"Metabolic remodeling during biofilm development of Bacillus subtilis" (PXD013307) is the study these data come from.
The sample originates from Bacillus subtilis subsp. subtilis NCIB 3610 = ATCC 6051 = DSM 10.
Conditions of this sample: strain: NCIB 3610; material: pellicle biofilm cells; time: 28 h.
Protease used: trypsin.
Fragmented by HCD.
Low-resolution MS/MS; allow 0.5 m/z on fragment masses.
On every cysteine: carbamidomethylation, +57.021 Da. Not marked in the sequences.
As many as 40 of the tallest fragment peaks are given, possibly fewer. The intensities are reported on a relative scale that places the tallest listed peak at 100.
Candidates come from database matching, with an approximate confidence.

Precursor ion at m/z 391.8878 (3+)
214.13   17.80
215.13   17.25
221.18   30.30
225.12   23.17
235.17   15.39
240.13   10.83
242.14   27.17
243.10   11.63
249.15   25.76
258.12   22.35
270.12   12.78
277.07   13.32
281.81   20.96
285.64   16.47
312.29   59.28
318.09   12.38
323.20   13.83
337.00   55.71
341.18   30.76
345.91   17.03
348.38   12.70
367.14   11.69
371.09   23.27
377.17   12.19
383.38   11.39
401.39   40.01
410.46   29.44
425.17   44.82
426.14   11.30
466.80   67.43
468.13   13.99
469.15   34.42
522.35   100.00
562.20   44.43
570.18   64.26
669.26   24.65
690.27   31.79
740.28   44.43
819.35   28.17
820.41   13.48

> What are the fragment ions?
312.29 y2; 425.17 y3; 562.20 y4; 281.81 y4(2+); 690.27 y5; 345.91 y5(2+); 819.35 y6; 410.46 y6(2+); 466.80 y7(2+); 242.14 b2; 214.13 a2; 426.14 y3 isotope; 820.41 y6 isotope

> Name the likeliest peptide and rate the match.
1. LQIEQHLHR (confidence 99%)

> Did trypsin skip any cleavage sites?
No missed cleavages.

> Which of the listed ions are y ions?
y2, y3, y4, y5, y6 and y7.

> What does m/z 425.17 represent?
m/z 425.17 represents y3, namely the last 3 residues (LHR), charge 1+.